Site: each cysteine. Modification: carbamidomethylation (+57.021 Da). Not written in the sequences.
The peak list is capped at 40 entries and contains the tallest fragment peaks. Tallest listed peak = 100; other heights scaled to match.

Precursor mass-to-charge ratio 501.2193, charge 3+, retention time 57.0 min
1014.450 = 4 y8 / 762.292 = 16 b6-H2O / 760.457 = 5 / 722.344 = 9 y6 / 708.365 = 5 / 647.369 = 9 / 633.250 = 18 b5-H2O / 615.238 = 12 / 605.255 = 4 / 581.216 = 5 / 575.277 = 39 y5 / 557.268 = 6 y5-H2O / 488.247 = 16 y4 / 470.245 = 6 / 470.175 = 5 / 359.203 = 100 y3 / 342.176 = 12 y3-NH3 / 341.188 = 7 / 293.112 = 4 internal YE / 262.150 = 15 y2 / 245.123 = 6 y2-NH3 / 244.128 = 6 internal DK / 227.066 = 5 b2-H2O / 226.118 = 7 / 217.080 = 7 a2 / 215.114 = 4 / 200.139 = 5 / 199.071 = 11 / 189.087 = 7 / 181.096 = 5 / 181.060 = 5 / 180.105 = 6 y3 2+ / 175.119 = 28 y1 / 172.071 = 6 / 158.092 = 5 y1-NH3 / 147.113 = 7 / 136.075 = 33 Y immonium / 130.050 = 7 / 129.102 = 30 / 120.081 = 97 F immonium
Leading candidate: EDDKYEFSEPSR 0.99
Precursor error: -0.5 ppm
Matched intensity: 74%
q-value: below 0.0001
Measured neutral mass: 1500.636 Da

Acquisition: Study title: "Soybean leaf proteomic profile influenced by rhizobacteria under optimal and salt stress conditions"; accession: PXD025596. Organism of origin: Glycine max. Proteolysis: trypsin. Acquisition instrument: Q Exactive HF.